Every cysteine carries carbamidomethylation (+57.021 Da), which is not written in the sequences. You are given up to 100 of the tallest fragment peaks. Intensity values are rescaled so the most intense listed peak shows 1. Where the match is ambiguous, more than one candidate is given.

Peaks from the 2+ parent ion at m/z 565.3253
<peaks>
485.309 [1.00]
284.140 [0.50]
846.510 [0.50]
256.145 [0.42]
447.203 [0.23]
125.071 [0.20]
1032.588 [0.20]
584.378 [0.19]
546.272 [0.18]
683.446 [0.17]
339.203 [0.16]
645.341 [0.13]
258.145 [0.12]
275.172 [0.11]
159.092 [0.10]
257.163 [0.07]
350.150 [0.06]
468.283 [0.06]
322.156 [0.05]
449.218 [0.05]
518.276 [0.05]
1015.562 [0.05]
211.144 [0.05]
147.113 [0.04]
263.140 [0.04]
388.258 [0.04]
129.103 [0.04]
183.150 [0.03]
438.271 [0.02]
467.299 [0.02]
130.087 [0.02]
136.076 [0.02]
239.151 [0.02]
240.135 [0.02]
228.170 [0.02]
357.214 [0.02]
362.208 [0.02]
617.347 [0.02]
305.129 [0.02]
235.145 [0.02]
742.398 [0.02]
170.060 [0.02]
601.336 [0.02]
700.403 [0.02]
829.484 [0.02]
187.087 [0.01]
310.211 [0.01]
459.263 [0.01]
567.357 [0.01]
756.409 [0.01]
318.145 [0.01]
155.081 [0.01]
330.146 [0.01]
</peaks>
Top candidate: PWYVVPLQK (99%)
Chemical formula: C57H84N12O12 | Theoretical neutral mass: 1128.6332 Da | Precursor mass error: +2.5 ppm | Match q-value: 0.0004 | Observed mass: 1128.636 Da | Cleavage: one end was not made by the enzyme | Order not fixed by the main ion series: none
Ions assigned: y1-H2O 129.103, y1-NH3 130.087, immonium Y 136.076, y1 147.113, immonium W 159.092, int PL-CO 183.150, int PL 211.144, int YV-CO 235.145, a2 256.145, y2-H2O 257.163, y2-NH3 258.145, int YV 263.140, y2 275.172, b2 284.140, int VPL 310.211, int WY-CO 322.156, int PLQ 339.203, int WY 350.150, int YVV 362.208, y3 388.258, int VPLQ 438.271, b3 447.203, int WYV 449.218, int YVVP 459.263, y4-H2O 467.299, y4-NH3 468.283, y4 485.309, a4 518.276, b4 546.272, y5 584.378, a5 617.347, b5 645.341, y6 683.446, b6 742.398, y7-NH3 829.484, y7 846.510, y8-NH3 1015.562, y8 1032.588

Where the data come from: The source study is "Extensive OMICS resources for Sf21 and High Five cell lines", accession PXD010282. The study's record names Spodoptera frugiperda and Trichoplusia ni. Sample conditions: strain: High Five; material: cells; extract: tryptic peptides, high pH reversed-phase prefractionated; method: MaxQuant Andromeda peak list, HCD FTMS. The digestion used trypsin. Where isotope peaks gave a fragment's charge, it was converted to its singly charged m/z.